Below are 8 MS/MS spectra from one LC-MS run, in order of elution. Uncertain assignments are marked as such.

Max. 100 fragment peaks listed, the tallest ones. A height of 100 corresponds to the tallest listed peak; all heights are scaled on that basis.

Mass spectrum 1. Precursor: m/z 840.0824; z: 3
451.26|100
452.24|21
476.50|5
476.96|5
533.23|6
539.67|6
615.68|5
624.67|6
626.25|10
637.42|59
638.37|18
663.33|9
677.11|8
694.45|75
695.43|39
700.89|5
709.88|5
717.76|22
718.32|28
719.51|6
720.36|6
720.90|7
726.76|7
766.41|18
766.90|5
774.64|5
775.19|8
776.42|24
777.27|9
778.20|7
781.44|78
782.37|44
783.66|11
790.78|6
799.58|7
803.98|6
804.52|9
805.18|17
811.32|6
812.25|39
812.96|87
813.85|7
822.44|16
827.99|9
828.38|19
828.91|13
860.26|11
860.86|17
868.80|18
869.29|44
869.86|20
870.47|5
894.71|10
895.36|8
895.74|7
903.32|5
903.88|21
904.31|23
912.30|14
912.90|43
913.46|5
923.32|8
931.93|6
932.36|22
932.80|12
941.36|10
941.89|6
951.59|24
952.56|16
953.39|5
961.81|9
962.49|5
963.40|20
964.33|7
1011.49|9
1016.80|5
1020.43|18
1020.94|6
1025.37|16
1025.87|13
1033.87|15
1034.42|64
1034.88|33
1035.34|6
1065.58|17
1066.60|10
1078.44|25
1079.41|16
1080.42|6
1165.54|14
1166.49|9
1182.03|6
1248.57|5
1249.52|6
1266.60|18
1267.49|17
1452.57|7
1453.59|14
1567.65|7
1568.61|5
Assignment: [TMTpro]-GDGENWDSTWNGLSGWK[TMTpro] isolated at M+1
Match confidence: 99%
Next best: n/a
Peak annotations: 451.26 is y1; 637.42 is y2; 694.45 is y3; 781.44 is y4; 951.59 is y6; 1065.58 is y7; 626.25 is y8^2+; 720.36 is y10^2+; 1020.94 is y15^2+; 663.33 is b4; 963.40 is b6; 1078.44 is b7; 1165.54 is b8; 1266.60 is b9; 1452.57 is b10; 726.76 is b10^2+; 812.25 is b12^2+; 869.29 is b13^2+; 912.90 is b14^2+; 941.36 is b15^2+; 1034.42 is b16^2+; 1248.57 is b9-H2O; 1249.52 is b9-NH3; 717.76 is b10-H2O^2+; 931.93 is b15-H2O^2+; 452.24 is y1 isotope; 638.37 is y2 isotope; 695.43 is y3 isotope; 782.37 is y4 isotope; 952.56 is y6 isotope; 964.33 is b6 isotope; 1066.60 is y7 isotope; 1079.41 is b7 isotope; 1166.49 is b8 isotope; 1267.49 is b9 isotope

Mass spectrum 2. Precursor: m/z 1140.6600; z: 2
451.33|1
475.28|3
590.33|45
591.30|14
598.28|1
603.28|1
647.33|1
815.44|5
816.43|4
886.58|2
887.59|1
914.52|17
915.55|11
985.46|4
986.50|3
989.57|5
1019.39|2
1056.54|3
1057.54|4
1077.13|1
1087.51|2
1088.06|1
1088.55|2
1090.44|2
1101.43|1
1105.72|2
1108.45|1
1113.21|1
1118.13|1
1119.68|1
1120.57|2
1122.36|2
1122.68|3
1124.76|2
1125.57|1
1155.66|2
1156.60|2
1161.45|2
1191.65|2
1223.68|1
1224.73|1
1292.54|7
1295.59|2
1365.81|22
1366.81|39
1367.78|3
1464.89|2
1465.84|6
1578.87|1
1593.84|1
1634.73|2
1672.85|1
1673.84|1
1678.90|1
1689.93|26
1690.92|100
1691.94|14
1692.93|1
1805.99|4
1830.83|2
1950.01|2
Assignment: [TMTpro]-GLDPQVPIVAGNIVAAEGVR isolated at M+1
Match confidence: 80%
Next best: [TMTpro]-GLDPQVPIVAGN[Deamidated]IVAAEGVR (5%); anything else (15%)
Either deamidation, or the instrument picked a heavier isotope.
Peak annotations for the first candidate: 985.46 is y10; 1056.54 is y11; 1155.66 is y12; 1365.81 is y14; 1464.89 is y15; 1689.93 is y17; 475.28 is b2; 590.33 is b3; 815.44 is b5; 914.52 is b6; 1124.76 is b8; 1465.84 is b12; 1578.87 is b13; 886.58 is a6; 591.30 is b3 isotope; 915.55 is b6 isotope; 986.50 is y10 isotope; 1125.57 is b8 isotope

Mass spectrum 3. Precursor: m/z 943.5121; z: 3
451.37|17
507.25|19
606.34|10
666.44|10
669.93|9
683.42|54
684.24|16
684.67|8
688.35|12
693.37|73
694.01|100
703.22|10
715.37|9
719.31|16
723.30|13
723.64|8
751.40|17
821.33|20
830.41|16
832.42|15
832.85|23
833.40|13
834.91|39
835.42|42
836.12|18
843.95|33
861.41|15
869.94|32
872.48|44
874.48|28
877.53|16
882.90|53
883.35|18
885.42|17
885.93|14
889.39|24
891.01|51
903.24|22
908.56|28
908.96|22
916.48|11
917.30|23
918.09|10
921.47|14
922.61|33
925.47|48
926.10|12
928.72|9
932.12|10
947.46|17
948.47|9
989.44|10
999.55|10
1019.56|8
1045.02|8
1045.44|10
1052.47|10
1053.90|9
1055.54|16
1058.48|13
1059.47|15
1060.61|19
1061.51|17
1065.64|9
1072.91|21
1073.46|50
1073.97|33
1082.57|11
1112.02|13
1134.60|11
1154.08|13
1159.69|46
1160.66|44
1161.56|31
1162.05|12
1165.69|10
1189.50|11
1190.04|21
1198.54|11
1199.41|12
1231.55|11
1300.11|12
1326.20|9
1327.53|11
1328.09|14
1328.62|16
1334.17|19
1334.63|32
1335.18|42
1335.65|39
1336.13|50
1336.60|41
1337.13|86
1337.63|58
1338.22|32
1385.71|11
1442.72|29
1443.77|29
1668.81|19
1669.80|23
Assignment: [TMTpro]-SDVLLDLVPADGNRPYDMTK[TMTpro] isolated at M+1
Match confidence: 80%
Next best: [TMTpro]-SDVLLDLVPADGN[Deamidated]RPYDMTK[TMTpro] (20%)
Either deamidation, or the instrument picked a heavier isotope.
Peak annotations for the first candidate: 451.37 is y1; 683.42 is y3; 1058.48 is y6; 1328.62 is y8; 1385.71 is y9; 693.37 is y9^2+; 1668.81 is y12; 835.42 is y12^2+; 1055.54 is y16^2+; 507.25 is b2; 606.34 is b3; 719.31 is b4; 832.42 is b5; 947.46 is b6; 1060.61 is b7; 1159.69 is b8; 1442.72 is b11; 885.42 is b14^2+; 1073.46 is b17^2+; 1189.50 is b19^2+; 684.24 is y3 isotope; 948.47 is b6 isotope; 1443.77 is b11 isotope; 1669.80 is y12 isotope

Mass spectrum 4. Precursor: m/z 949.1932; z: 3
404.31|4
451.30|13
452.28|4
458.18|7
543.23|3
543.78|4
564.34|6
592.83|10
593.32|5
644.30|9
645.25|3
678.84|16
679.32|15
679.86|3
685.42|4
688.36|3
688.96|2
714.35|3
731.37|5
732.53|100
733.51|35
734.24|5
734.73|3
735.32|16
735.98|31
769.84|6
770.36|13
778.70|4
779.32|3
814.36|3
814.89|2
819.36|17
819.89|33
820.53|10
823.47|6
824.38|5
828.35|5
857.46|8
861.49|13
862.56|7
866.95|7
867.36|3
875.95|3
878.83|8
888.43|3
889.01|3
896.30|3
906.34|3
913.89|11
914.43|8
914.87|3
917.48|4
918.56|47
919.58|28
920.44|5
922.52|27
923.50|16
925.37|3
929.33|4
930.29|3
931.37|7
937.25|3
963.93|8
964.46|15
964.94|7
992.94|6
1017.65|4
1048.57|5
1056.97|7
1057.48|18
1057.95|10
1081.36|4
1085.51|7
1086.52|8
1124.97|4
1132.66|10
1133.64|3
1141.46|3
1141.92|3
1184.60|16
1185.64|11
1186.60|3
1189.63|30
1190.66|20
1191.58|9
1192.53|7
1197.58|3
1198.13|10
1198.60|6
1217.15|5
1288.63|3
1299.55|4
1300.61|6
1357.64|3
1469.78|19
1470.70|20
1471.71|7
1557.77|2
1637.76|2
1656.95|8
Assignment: [TMTpro]-VQAGYVYVDGLSVGDVGEPALK[TMTpro] isolated at M+1
Match confidence: 80%
Next best: [TMTpro]-VQ[Deamidated]AGYVYVDGLSVGDVGEPALK[TMTpro] (15%)
Either deamidation, or the instrument picked a heavier isotope.
Peak annotations for the first candidate: 451.30 is y1; 564.34 is y2; 732.53 is y4; 861.49 is y5; 918.56 is y6; 1017.65 is y7; 1132.66 is y8; 1189.63 is y9; 1288.63 is y10; 688.36 is y11^2+; 404.31 is b1; 823.47 is b5; 922.52 is b6; 1085.51 is b7; 1184.60 is b8; 592.83 is b8^2+; 678.84 is b10^2+; 1469.78 is b11; 735.32 is b11^2+; 857.46 is b14^2+; 914.43 is b15^2+; 964.46 is b16^2+; 1057.48 is b18^2+; 1197.58 is b21^2+; 819.89 is b13-H2O^2+; 770.36 is b12-H2O^2+ or b12-NH3^2+; 452.28 is y1 isotope; 733.51 is y4 isotope; 862.56 is y5 isotope; 919.58 is y6 isotope; 923.50 is b6 isotope; 1133.64 is y8 isotope; 1185.64 is b8 isotope; 1190.66 is y9 isotope

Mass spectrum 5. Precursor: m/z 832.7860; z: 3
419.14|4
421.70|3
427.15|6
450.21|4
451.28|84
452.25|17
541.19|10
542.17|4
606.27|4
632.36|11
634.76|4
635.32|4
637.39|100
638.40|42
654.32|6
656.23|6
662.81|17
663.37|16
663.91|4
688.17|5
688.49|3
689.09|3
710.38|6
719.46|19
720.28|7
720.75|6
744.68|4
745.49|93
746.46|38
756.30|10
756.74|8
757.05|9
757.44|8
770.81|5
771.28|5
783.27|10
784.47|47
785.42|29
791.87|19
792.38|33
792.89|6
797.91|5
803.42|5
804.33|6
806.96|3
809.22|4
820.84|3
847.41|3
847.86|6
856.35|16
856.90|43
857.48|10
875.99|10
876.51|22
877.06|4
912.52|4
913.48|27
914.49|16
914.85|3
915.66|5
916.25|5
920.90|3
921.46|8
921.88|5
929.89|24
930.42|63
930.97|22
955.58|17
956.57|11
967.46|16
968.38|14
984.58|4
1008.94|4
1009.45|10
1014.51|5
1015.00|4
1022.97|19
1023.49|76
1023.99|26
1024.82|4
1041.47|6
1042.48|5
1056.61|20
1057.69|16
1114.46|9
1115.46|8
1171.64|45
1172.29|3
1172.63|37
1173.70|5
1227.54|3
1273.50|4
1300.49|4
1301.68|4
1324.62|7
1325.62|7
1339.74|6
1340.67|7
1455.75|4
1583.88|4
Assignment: [TMTpro]-NVNLPLTDPADGAEFWK[TMTpro] isolated at M+1
Match confidence: 99%
Next best: n/a
Peak annotations: 451.28 is y1; 637.39 is y2; 784.47 is y3; 913.48 is y4; 984.58 is y5; 1041.47 is y6; 1227.54 is y8; 1324.62 is y9; 662.81 is y9^2+; 770.81 is y11^2+; 875.99 is y13^2+; 419.14 is b1; 632.36 is b3; 745.49 is b4; 955.58 is b6; 1056.61 is b7; 1171.64 is b8; 1339.74 is b10; 756.30 is b12^2+; 792.38 is b13^2+; 856.90 is b14^2+; 930.42 is b15^2+; 1023.49 is b16^2+; 967.46 is y5-NH3; 921.46 is b15-H2O^2+ or b15-NH3^2+; 452.25 is y1 isotope; 638.40 is y2 isotope; 746.46 is b4 isotope; 785.42 is y3 isotope; 914.49 is y4 isotope; 956.57 is b6 isotope; 1057.69 is b7 isotope; 1325.62 is y9 isotope

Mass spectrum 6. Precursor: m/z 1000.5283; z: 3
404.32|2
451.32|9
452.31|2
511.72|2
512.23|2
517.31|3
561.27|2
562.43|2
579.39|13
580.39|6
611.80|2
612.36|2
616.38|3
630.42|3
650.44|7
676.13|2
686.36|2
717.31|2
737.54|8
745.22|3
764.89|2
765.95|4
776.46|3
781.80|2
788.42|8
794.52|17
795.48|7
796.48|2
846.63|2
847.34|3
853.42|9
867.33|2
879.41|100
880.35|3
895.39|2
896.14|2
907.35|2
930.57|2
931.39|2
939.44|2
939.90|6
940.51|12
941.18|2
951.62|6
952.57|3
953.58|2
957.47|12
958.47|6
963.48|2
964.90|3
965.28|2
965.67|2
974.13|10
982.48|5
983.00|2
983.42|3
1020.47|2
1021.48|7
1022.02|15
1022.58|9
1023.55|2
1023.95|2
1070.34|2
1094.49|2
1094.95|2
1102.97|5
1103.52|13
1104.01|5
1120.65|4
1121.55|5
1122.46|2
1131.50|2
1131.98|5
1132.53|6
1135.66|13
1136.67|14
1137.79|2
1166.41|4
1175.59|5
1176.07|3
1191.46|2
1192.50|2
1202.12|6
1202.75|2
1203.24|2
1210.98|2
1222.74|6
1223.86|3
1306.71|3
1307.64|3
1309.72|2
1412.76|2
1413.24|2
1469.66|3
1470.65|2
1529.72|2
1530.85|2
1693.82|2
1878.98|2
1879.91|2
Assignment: [TMTpro]-VILGTYALSSGYYDAYYGSAQK[TMTpro] isolated at M+1
Match confidence: 99%
Next best: n/a
Peak annotations: 451.32 is y1; 579.39 is y2; 650.44 is y3; 737.54 is y4; 794.52 is y5; 957.47 is y6; 1120.65 is y7; 1306.71 is y9; 1469.66 is y10; 404.32 is b1; 517.31 is b2; 630.42 is b3; 788.42 is b5; 951.62 is b6; 1022.58 is b7; 1135.66 is b8; 1222.74 is b9; 1529.72 is b12; 1878.98 is b15; 1022.02 is b16^2+; 562.43 is y2-NH3; 776.46 is y5-H2O; 1103.52 is y7-NH3 or b17^2+; 452.31 is y1 isotope; 580.39 is y2 isotope; 795.48 is y5 isotope; 952.57 is b6 isotope; 958.47 is y6 isotope; 1023.55 is b7 isotope; 1223.86 is b9 isotope; 1307.64 is y9 isotope; 1470.65 is y10 isotope; 1530.85 is b12 isotope; 1879.91 is b15 isotope

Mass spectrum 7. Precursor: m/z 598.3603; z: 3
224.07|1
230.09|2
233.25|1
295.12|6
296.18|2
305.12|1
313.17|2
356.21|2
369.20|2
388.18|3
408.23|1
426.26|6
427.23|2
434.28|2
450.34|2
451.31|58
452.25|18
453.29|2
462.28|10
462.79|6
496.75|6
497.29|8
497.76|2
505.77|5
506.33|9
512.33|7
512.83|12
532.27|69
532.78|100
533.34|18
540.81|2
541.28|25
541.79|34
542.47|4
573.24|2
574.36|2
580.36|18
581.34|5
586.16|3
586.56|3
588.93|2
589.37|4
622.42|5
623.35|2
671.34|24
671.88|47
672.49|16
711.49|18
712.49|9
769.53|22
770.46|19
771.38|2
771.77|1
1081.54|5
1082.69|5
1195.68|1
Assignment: [TMTpro]-FAVFPGSALFK[TMTpro] isolated at M+1
Match confidence: 99%
Next best: n/a
Peak annotations: 451.31 is y1; 711.49 is y3; 356.21 is y3^2+; 512.33 is y7^2+; 586.16 is y8^2+; 622.42 is b3; 769.53 is b4; 462.28 is b6^2+; 505.77 is b7^2+; 1081.54 is b8; 541.79 is b8^2+; 580.36 is y2-H2O; 426.26 is y5-H2O^2+; 496.75 is b7-H2O^2+; 532.78 is b8-H2O^2+; 588.93 is b9-H2O^2+; 671.34 is b10^2+ or y10^2+; 623.35 is b3 isotope; 712.49 is y3 isotope

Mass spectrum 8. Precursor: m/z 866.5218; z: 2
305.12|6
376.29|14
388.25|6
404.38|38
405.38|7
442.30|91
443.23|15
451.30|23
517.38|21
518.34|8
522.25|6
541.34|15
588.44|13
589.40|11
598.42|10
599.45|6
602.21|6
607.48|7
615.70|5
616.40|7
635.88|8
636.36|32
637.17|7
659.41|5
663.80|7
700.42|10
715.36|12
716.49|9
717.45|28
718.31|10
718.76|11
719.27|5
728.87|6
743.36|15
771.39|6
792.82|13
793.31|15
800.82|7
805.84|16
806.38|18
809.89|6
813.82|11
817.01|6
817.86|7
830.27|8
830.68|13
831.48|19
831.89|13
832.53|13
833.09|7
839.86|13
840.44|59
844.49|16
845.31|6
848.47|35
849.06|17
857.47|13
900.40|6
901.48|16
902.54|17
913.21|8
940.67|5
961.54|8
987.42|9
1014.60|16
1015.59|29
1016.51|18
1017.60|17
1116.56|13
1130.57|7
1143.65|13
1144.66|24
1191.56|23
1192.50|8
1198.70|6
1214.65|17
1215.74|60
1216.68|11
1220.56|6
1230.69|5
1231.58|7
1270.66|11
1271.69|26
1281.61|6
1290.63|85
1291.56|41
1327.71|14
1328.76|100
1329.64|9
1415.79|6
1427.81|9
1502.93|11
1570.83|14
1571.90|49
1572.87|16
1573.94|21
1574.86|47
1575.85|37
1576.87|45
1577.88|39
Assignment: [TMTpro]-VIAELGELTLAAAR isolated at M+1
Match confidence: 99%
Next best: n/a
Peak annotations: 388.25 is y4; 602.21 is y6; 715.36 is y7; 844.49 is y8; 901.48 is y9; 451.30 is y9^2+; 1014.60 is y10; 1143.65 is y11; 1214.65 is y12; 1327.71 is y13; 404.38 is b1; 517.38 is b2; 588.44 is b3; 717.45 is b4; 830.68 is b5; 1230.69 is b9; 376.29 is a1; 405.38 is b1 isotope; 518.34 is b2 isotope; 718.31 is b4 isotope; 845.31 is y8 isotope

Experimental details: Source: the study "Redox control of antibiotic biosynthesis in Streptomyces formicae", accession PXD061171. The sample originates from Streptomyces formicae. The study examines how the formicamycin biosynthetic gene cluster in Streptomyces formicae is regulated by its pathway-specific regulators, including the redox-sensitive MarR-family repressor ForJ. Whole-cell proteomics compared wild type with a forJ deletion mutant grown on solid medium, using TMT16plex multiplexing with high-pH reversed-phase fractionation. Biomass from SFM agar (5 days, cellophane) lysed in SDS, chloroform/methanol precipitation, trypsin digestion in SDC, TMT16plex labelling, pooled, high-pH reversed-phase fractionation, LC-MS/MS on Orbitrap Eclipse. The sample: material: whole-cell biomass; medium: SFM agar; time: 5 days growth. Protein digestion was performed with trypsin. The spectra come from Orbitrap Eclipse, and fragmentation was by CID. MS2 resolution: low (0.5 m/z tolerance).